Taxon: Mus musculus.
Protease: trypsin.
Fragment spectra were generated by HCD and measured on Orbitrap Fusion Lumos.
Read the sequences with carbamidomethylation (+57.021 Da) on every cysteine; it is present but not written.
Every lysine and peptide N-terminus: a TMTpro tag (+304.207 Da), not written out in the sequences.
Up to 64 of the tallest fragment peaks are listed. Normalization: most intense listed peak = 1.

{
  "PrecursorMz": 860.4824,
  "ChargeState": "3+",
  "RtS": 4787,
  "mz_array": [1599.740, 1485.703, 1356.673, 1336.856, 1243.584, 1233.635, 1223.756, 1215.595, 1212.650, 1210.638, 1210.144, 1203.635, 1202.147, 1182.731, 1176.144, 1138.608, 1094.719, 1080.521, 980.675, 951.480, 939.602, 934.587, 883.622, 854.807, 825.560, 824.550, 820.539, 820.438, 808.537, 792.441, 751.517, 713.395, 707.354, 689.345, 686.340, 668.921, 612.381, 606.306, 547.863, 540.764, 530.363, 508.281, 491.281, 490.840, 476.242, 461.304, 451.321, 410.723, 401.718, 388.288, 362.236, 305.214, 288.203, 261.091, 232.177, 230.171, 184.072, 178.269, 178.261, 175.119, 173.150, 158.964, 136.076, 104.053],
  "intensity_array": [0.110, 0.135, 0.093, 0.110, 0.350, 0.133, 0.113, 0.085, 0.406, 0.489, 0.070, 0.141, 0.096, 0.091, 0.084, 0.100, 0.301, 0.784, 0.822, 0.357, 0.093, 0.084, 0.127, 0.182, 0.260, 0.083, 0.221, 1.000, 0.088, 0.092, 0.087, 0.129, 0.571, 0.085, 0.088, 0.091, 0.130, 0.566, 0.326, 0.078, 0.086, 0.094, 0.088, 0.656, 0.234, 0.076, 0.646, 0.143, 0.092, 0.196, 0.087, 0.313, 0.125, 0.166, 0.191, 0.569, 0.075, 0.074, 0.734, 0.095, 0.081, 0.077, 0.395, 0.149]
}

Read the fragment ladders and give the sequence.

Converting the precursor at m/z 860.4824 (3+) to neutral mass gives 2578.425 Da.

Stepping through the y ions from the C-terminus, beginning from water plus a proton (19.018):
y1 451.321: +432.303 = K(+304.21)
y2 883.622: +432.301 = K(+304.21)
y3 980.675: +97.053 = P
y4 1094.719: +114.044 = N
y5 1223.756: +129.037 = E
y6 1336.856: +113.100 = L/I
Subtract the last y ion from the whole peptide (MH+): 1242.58 = an unresolved gap

b ions read from the N-terminal end; the starting point is a proton (1.007):
b1 362.236: +361.229 = G with the terminal +304.21
b2 491.281: +129.045 = E
b3 606.306: +115.025 = D
b4 707.354: +101.048 = T
b5 820.438: +113.084 = L/I
b6 951.480: +131.042 = M
b7 1080.521: +129.041 = E
b8 1243.584: +163.063 = Y
b9 1356.673: +113.089 = L/I
b10 1485.703: +129.030 = E
b11 1599.740: +114.037 = N
Spacing between the final b ion and MH+ minus water: 961.68 = an unresolved gap

The matched peptide is GEDTLMEYLENPKK, calculated mass 2578.413 Da. Telling L from I takes more than these masses.

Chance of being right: 0.99
Peak identities: imm(M) = 104.053; imm(Y) = 136.076; internal ME = 261.091; whole tag = 305.214; b1 = 362.236; y1 = 451.321; y3^2 = 490.840; b2 = 491.281; internal PK = 530.363; y4^2 = 547.863; b3 = 606.306; y5^2 = 612.381; y6^2 = 668.921; b4-H2O = 689.345; b4 = 707.354; a5 = 792.441; b5 = 820.438; prec-NH3^3 = 854.807; y2 = 883.622; b6 = 951.480; y3 = 980.675; b7 = 1080.521; y4 = 1094.719; a8 = 1215.595; y5 = 1223.756; b8 = 1243.584; y6 = 1336.856; b9 = 1356.673; b10 = 1485.703; b11 = 1599.740